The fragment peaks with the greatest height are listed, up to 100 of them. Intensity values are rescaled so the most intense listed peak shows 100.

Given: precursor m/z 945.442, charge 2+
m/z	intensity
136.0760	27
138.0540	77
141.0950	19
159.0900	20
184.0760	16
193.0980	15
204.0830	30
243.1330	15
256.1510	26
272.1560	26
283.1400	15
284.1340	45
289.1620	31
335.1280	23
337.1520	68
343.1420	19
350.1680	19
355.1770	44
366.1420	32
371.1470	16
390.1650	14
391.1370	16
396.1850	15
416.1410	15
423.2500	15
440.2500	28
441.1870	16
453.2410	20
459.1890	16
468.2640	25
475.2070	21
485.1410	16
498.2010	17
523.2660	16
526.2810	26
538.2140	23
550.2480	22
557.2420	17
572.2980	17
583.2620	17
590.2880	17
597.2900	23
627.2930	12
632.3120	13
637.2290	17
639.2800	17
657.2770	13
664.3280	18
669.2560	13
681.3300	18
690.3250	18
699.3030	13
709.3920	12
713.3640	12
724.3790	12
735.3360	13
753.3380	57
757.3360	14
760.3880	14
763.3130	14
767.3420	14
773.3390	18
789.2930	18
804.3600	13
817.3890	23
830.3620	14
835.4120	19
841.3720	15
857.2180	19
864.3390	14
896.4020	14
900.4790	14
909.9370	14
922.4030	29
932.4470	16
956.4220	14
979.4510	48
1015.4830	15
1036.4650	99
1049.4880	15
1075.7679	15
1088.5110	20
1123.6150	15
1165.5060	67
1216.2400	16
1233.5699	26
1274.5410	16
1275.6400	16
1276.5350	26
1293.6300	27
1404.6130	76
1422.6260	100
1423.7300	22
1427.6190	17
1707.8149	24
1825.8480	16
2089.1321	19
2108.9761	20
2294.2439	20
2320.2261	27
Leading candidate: APWIEQEGPEYWDRN (almost certain)
Theoretical neutral mass: 1888.8380 Da | Source protein: HLA class I histocompatibility antigen, B alpha chain (HLA-B, P01889) | Measured neutral mass: 1888.869 Da | Order not fixed by the main ion series: P2-W3, P9-E10, W12-D13, R14-N15
Assigned peaks: 136.08 (immonium Y), 159.09 (immonium W), 289.16 (y2), 355.18 (b3), 390.17 (internal-PEY), 468.26 (b4), 526.28 (internal-PWIE), 583.26 (y9++), 590.29 (y4), 597.29 (b5), 735.34 (y5-H2O), 753.34 (y5), 864.34 (y6-H2O), 909.94 (y14++), 979.45 (y7), 1036.47 (y8), 1165.51 (y9), 1276.54 (y10-NH3), 1404.61 (y11-H2O), 1422.63 (y11)

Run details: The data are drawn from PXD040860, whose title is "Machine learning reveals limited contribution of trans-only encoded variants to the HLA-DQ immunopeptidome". The sample under study is from Homo sapiens. Recorded for this sample: run type: fraction series; strain: IHW09023; material: HLA-homozygous B lymphoblastoid cells; medium: RPMI with 15% fetal bovine serum and sodium pyruvate; extract: HLA-DQ-bound peptides (SPVL3 antibody affinity eluate); fraction: RP-HPLC fraction 24. There was no protease digestion in this experiment. Instrument: TripleTOF 5600.